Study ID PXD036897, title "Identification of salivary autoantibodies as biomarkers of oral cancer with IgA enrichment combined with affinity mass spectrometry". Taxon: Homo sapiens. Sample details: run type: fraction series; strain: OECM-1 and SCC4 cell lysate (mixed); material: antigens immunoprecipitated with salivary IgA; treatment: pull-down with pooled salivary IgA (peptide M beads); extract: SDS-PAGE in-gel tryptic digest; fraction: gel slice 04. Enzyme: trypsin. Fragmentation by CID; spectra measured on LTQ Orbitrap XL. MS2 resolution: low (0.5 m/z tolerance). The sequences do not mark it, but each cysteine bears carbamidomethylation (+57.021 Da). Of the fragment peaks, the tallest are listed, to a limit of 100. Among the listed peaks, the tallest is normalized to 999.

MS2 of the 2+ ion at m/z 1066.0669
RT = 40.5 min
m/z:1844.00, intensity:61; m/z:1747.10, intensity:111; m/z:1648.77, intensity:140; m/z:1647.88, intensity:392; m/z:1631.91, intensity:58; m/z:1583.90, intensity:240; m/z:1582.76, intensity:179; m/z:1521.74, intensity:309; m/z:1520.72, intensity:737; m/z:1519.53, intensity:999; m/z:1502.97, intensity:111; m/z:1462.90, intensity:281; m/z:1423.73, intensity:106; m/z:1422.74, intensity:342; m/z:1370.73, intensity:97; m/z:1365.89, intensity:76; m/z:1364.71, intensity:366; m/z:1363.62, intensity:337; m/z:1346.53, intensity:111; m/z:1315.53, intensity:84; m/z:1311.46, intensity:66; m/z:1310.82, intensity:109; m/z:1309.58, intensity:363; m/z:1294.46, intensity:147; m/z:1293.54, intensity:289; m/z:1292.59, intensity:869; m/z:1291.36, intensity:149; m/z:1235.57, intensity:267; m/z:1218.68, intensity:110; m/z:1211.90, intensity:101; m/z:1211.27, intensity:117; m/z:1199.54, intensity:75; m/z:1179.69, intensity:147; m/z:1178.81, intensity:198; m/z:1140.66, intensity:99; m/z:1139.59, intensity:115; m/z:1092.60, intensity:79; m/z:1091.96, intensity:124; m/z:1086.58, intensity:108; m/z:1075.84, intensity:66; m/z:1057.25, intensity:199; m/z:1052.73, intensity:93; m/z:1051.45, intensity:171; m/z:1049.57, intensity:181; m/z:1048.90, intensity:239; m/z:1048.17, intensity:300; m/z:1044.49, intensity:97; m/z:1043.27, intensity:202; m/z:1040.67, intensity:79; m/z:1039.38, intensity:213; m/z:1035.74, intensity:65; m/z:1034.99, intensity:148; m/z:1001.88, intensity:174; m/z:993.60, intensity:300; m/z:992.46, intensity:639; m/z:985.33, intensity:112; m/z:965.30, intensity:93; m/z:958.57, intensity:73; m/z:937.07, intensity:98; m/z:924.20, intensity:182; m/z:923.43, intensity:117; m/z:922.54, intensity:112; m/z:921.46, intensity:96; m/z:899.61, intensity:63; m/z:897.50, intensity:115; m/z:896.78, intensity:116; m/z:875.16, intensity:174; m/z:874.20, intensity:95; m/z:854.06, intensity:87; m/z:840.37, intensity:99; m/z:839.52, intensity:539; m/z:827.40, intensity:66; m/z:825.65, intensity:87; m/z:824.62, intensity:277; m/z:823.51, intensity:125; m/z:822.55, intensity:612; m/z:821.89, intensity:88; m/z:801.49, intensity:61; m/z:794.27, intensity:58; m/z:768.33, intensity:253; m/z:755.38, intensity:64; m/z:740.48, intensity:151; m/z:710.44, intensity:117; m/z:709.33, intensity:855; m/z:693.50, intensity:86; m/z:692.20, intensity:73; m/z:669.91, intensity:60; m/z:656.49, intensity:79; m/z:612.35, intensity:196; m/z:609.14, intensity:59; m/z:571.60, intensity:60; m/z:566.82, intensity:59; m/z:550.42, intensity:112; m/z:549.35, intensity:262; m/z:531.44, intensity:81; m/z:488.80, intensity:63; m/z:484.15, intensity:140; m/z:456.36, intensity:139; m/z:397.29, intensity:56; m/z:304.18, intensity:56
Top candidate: SPTVVKGVAGGSVAVLCPYNR
P(correct): 99%
Formula: C93H155N27O28S | Precursor mass error: -3.0 ppm | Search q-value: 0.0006 | Species: Homo sapiens | Neutral mass: 2130.119 Da | Residues whose order the peaks leave open: S1-T3, G11-S12, P18-R21
What each peak is:
1519.53 y15
1292.59 y12
709.33 y5
1520.72 y15 iso1
992.46 y8
822.55 y6
839.52 b9
1647.88 y16
1309.58 b15
1422.74 b16
1363.62 y13
993.60 y8 iso1
1293.54 y12 iso1
1462.90 y14
824.62 y16^2+
1235.57 y11
549.35 y4
768.33 b8
1057.25 prec-18^2+
612.35 b6
1582.76 b17
740.48 a8
484.15 b5
1648.77 y16 iso1
456.36 a5
823.51 y6 iso1
710.44 y5 iso1
923.43 y18^2+
1139.59 b13
550.42 y4 iso1
1747.10 y17
1346.53 y13-17
1423.73 b16 iso1
840.37 b9 iso1
1140.66 b13 iso1
921.46 y7
874.20 y17^2+
1040.67 b12
692.20 y5-17